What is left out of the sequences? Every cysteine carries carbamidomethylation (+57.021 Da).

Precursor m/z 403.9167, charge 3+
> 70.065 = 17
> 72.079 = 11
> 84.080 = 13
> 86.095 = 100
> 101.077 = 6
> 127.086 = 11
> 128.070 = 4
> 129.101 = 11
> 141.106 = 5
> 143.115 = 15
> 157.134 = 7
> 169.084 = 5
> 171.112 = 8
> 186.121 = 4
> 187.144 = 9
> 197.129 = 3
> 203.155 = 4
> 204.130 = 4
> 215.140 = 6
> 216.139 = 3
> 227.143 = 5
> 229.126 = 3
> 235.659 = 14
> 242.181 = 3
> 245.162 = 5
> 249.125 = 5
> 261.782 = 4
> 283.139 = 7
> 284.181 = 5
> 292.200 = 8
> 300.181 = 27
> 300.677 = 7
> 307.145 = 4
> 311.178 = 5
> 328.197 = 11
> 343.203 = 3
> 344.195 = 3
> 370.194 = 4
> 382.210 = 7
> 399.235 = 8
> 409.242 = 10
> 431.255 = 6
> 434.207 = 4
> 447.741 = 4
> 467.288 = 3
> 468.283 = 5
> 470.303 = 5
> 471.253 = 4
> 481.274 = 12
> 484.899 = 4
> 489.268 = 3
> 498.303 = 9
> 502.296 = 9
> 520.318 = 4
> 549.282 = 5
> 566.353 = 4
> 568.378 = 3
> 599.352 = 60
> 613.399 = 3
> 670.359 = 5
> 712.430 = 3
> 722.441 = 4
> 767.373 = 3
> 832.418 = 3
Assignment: AVGK[Carbamyl]VLPALNGK - very likely
Chemical formula: C54H96N16O15; Calculated mass: 1208.7241 Da; Matched intensity: 59%; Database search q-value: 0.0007; Precursor neutral mass: 1208.728 Da; Order not shown by the fragments: A1-V2, G3-K4, L9-K12
Peak assignments:
P immonium 70.065
V immonium 72.079
K-NH3 immonium 84.080
L/I immonium 86.095
y1-H2O 129.101
a2 143.115
b2 171.112
y6^2 300.181
internal VGK[Carbamyl] 328.197
b4-NH3 382.210
b4 399.235
y4 431.255
b5-NH3 481.274
b5 498.303
y5 502.296
y10^2 520.318
y6 599.352
y7 712.430

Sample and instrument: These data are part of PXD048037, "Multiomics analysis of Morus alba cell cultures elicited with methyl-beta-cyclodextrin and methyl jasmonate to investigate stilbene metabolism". In terms of species, the sample is from Morus alba. Sample details: material: suspension culture cells; extract: total protein, phenol extraction, tryptic digest. The digestion used trypsin. Setup: 6550 iFunnel Q-TOF LC/MS, CID.